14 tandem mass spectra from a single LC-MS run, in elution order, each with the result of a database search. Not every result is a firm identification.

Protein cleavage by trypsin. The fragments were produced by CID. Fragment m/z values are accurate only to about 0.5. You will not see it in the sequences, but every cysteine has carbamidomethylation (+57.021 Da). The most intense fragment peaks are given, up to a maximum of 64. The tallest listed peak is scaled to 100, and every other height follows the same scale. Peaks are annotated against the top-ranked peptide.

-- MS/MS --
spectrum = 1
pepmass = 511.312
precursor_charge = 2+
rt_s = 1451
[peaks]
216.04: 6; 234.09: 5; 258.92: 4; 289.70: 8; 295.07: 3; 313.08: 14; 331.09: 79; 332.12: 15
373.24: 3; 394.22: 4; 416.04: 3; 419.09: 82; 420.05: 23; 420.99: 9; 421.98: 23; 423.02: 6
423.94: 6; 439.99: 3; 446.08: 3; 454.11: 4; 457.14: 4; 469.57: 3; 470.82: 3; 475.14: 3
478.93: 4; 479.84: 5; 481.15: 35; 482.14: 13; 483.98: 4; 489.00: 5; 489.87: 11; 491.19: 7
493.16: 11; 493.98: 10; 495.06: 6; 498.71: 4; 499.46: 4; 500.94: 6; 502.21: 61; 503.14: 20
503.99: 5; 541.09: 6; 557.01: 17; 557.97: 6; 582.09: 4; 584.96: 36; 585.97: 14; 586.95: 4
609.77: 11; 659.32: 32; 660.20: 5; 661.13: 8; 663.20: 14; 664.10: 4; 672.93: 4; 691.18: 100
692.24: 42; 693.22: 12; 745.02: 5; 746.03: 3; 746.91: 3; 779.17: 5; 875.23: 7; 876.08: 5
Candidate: no peptide assigned

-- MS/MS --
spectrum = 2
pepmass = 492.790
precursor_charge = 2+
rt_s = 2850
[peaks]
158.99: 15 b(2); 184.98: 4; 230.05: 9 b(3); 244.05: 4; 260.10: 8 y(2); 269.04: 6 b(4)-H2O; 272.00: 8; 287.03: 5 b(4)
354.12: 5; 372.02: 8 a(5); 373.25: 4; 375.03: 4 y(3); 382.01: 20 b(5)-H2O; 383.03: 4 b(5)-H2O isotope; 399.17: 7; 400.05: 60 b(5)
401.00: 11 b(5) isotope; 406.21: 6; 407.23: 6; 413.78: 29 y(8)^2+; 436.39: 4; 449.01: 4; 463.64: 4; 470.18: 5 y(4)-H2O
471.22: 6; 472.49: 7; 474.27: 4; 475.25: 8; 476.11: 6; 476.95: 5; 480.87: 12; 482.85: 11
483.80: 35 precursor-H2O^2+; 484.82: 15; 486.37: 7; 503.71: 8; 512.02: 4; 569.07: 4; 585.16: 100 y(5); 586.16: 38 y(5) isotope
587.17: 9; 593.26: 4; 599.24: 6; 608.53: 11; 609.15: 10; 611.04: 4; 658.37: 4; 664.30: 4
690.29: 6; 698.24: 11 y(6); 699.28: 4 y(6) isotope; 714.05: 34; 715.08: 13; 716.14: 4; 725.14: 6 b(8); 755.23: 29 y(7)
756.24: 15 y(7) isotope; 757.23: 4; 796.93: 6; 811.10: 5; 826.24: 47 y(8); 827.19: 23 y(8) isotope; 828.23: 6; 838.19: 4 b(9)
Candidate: SAAGLPIDLK (confidence 98%)
Molecular formula: C44H77N11O14

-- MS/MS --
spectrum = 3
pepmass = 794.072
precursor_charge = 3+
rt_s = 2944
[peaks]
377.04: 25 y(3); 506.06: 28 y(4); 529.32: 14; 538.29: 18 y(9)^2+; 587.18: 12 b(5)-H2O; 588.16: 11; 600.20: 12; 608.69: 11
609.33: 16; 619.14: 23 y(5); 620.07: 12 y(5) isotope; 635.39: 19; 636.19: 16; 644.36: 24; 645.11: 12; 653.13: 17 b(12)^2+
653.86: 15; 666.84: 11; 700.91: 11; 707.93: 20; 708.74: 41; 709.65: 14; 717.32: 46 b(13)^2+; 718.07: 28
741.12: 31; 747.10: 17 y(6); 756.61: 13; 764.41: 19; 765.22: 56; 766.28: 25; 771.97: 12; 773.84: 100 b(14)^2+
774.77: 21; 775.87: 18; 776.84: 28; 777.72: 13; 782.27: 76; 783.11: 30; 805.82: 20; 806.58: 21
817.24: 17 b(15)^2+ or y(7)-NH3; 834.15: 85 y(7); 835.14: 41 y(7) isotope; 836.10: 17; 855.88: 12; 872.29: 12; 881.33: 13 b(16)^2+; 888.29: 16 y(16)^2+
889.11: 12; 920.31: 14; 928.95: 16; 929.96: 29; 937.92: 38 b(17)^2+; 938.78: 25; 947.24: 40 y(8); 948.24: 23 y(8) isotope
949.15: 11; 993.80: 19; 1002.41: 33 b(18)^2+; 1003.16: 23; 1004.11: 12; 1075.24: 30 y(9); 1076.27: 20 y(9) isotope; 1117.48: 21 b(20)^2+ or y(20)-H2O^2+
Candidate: QLLLHPESDNSAQLSQIETEK (confidence 90%)
Molecular formula: C101H166N28O38

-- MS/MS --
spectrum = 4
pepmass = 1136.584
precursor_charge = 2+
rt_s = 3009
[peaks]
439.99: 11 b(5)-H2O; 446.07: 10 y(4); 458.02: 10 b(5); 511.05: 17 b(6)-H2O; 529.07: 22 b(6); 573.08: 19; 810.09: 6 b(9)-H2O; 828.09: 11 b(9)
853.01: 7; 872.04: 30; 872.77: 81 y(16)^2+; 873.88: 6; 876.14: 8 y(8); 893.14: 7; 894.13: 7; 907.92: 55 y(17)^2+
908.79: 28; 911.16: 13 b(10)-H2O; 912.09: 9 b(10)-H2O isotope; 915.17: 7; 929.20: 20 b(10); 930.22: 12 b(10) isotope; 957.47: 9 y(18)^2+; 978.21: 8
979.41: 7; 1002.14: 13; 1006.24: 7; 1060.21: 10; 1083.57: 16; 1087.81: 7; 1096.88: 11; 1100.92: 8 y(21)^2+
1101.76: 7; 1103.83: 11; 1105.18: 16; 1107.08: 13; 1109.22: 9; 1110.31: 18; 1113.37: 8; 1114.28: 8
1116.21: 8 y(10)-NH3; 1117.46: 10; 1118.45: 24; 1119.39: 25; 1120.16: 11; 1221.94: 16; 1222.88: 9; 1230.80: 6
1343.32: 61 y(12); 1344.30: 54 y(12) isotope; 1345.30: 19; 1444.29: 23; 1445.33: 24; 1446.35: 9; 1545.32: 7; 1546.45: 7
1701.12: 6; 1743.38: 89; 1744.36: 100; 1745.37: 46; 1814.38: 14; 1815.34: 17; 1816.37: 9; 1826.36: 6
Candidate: ASAEVAPTTTPLQETETVEVAK (confidence 90%)
Molecular formula: C97H162N24O38

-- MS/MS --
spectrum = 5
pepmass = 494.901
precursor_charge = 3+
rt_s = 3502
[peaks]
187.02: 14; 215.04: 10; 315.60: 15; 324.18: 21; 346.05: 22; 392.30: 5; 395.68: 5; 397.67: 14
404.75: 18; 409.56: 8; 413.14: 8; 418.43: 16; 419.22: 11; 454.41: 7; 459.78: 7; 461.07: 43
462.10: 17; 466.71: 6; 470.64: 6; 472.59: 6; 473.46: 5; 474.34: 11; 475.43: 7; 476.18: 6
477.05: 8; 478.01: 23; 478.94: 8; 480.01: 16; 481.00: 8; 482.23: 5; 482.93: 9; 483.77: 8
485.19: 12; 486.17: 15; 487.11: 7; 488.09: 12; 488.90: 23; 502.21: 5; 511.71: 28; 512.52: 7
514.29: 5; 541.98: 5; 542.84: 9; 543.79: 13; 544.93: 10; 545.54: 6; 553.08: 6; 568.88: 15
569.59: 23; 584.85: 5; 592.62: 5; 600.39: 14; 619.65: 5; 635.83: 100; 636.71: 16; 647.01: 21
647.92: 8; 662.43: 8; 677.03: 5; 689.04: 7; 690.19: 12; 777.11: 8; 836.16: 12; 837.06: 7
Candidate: no reliable match

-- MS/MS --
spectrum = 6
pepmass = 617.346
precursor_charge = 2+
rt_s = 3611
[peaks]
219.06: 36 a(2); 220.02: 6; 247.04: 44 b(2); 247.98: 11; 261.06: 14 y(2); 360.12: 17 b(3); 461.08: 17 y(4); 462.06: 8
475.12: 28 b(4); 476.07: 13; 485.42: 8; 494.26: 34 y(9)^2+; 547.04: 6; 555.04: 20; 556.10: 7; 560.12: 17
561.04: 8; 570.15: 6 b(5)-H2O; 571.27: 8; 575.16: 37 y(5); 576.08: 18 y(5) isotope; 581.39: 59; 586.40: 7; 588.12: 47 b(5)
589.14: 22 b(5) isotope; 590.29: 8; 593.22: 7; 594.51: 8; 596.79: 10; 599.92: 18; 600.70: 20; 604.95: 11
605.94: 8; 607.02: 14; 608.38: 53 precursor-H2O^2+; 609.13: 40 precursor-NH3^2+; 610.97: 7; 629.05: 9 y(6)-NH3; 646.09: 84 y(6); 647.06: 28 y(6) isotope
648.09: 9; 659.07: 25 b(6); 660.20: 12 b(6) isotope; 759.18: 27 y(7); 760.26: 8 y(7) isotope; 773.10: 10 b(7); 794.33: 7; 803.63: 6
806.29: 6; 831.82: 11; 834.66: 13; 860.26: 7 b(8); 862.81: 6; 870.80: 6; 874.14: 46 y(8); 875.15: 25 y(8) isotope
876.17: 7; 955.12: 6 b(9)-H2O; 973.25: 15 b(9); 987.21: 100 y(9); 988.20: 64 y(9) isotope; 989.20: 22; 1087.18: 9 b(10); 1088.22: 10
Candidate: FVIDIANSLNK (confidence 99%)
Molecular formula: C56H92N14O17

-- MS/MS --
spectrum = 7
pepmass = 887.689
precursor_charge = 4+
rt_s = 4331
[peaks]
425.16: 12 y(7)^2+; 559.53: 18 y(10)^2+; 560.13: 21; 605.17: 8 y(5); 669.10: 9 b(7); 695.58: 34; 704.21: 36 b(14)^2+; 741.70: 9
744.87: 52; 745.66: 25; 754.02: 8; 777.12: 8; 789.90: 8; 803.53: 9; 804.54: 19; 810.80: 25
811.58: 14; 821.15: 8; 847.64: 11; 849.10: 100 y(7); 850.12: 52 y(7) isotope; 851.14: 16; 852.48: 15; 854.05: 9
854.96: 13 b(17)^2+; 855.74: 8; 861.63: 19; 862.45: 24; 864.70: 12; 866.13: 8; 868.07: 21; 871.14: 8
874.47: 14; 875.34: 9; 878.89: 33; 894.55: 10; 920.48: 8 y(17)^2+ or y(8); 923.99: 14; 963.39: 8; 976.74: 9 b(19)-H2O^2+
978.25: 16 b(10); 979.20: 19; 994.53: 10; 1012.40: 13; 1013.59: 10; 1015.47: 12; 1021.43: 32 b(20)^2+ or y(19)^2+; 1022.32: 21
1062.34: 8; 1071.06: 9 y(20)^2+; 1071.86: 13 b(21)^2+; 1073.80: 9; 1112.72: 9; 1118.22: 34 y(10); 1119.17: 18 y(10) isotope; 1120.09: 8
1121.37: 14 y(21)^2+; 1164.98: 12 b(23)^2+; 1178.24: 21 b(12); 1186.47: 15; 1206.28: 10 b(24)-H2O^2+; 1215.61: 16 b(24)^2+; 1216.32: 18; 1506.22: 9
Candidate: (+42.01)-SAAAAVRPLVTVQTVDSDM(+15.99)ATDATPTAPFPDVM(+15.99)K (confidence 99%)
Molecular formula: C152H247N39O54S2

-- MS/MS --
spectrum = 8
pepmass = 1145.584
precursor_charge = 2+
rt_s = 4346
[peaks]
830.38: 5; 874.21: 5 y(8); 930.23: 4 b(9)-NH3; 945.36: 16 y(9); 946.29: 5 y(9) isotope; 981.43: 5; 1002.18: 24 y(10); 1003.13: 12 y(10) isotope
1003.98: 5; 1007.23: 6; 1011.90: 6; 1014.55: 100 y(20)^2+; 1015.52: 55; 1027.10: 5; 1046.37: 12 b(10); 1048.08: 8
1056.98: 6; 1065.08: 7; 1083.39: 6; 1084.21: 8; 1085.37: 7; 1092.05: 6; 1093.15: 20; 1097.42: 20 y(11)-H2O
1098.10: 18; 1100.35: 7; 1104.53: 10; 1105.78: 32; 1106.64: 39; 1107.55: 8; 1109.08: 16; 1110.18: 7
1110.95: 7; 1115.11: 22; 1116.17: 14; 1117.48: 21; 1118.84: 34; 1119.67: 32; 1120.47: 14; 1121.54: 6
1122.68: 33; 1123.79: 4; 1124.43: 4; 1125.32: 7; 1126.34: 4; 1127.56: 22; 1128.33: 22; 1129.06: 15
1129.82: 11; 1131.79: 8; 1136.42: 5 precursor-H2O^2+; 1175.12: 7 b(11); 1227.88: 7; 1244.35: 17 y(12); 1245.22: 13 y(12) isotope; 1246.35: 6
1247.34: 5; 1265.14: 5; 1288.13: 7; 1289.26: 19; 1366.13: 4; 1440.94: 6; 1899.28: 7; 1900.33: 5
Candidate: VYPEGSNEAVEIGAGDLVVFPK (confidence 90%)
Molecular formula: C104H160N24O34

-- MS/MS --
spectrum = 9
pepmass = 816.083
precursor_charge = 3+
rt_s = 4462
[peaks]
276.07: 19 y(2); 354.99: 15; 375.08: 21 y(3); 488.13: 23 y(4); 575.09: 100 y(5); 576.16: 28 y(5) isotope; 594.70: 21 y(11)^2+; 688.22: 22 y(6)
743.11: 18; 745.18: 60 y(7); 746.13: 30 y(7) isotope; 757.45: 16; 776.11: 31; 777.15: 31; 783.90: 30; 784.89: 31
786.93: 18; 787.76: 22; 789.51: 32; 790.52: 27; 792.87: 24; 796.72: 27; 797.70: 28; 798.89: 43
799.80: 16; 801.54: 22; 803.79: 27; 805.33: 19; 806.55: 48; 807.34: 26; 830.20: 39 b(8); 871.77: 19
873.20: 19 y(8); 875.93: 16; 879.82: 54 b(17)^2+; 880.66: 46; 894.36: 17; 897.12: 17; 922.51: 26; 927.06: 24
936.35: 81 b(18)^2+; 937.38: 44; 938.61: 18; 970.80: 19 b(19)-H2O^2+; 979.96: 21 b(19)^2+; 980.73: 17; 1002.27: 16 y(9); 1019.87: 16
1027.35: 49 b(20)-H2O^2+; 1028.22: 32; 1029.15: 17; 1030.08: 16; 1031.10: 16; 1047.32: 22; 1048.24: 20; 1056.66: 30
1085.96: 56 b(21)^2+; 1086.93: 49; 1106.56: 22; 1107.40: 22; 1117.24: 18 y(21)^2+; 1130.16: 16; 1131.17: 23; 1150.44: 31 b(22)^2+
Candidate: VLGEQFGVEAVEGEEQGISLVEK (confidence 99%)
Molecular formula: C107H172N26O39

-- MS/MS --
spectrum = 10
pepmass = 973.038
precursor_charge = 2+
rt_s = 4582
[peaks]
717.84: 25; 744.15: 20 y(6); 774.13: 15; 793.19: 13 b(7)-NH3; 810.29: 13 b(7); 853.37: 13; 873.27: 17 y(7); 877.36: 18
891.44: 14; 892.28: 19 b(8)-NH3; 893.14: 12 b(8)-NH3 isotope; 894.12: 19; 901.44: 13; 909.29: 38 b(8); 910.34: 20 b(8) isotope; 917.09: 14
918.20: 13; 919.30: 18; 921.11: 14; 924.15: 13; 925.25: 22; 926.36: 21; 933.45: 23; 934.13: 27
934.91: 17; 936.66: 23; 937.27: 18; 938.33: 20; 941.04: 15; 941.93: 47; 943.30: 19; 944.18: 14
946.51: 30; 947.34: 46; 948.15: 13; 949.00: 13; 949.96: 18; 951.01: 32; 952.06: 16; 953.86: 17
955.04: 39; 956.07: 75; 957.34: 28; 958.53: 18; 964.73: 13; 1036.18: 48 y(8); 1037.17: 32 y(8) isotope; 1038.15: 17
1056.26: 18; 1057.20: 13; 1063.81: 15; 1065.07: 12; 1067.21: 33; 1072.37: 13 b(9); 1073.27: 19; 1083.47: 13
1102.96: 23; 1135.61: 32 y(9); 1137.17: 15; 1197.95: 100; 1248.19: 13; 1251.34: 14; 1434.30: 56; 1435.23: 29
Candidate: VQNELLLVYENQLLEK (confidence 90%)
Molecular formula: C88H145N21O28

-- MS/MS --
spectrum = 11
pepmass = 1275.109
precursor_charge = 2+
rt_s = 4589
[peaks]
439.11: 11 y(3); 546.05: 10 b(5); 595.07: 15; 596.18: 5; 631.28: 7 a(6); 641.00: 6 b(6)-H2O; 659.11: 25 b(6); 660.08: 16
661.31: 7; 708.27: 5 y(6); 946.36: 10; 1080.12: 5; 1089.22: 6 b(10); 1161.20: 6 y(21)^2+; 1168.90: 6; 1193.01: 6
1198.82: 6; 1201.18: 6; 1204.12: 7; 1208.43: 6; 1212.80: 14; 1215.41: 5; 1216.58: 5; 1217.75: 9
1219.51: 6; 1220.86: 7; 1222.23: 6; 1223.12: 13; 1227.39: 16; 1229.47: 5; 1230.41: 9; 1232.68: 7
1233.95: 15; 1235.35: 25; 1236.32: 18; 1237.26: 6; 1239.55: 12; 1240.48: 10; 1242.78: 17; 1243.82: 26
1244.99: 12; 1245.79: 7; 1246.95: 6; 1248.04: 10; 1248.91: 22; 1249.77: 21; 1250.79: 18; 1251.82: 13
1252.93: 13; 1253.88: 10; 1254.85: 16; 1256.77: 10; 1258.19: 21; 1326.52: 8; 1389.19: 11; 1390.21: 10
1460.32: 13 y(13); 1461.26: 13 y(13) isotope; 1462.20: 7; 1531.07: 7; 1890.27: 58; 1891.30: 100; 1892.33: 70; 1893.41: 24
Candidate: LDM(+15.99)VAIPDFAAGAM(+15.99)ENYGLVTYR (confidence 90%)
Molecular formula: C113H173N27O36S2

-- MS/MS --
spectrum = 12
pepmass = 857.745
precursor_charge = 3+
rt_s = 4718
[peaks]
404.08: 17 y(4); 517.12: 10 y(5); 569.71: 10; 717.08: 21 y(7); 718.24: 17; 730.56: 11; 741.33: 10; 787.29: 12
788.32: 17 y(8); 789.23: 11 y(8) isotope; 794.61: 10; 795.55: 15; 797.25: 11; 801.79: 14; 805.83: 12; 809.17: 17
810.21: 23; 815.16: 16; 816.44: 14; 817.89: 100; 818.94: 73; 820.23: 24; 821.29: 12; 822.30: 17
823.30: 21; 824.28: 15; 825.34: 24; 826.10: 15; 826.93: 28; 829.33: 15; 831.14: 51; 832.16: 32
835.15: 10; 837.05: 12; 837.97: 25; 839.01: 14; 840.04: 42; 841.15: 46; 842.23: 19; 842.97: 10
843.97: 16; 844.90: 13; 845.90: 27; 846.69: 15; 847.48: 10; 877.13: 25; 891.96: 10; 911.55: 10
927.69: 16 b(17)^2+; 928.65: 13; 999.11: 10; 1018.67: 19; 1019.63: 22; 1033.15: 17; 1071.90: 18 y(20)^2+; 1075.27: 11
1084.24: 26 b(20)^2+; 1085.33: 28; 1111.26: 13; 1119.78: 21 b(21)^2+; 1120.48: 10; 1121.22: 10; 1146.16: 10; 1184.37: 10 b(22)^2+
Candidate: DTLVM(+15.99)GADNYQTESEIASLLAEGK (confidence 90%)
Molecular formula: C108H175N27O43S

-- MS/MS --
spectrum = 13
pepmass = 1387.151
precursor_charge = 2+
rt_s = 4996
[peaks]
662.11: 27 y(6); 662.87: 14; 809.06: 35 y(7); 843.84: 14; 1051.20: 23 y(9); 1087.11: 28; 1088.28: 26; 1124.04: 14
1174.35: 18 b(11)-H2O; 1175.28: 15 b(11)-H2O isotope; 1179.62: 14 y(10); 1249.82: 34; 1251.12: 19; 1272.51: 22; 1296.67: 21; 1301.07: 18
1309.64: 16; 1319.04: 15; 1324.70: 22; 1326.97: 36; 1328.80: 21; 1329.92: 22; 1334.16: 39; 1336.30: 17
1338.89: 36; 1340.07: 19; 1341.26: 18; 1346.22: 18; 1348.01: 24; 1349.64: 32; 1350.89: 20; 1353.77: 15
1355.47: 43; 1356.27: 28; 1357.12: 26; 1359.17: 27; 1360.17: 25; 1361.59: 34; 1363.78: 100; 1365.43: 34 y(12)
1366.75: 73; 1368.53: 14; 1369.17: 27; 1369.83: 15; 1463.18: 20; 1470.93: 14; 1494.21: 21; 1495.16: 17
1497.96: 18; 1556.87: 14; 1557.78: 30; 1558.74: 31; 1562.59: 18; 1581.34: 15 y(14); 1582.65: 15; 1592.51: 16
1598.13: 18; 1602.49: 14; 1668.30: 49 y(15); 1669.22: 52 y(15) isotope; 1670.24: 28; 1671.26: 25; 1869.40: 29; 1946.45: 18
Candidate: IYAEAIEDTVSSEDAQELFDIASEK (confidence 90%)
Molecular formula: C120H185N27O48

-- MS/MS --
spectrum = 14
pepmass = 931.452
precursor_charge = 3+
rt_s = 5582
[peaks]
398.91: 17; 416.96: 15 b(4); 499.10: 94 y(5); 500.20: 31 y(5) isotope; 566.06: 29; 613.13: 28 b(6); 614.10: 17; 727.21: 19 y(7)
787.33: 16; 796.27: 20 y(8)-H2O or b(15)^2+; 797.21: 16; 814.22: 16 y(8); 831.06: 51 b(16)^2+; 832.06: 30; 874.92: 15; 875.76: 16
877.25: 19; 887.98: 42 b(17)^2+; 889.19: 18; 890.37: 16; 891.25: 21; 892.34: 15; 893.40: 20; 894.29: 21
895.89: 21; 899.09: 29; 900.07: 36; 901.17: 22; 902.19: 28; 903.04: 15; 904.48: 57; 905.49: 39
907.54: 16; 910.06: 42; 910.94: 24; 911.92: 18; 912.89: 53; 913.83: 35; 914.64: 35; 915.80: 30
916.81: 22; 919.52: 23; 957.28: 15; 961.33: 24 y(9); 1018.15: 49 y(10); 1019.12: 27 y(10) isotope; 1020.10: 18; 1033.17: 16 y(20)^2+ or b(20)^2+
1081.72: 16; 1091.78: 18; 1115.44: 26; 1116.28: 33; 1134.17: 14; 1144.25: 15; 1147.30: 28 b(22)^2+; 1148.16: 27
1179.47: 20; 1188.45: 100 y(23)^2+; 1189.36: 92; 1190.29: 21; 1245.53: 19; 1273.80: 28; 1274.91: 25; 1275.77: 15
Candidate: TDSIPVDAETMDMLAALGM(+15.99)SDLPGVVK (confidence 90%)
Molecular formula: C118H198N28O43S3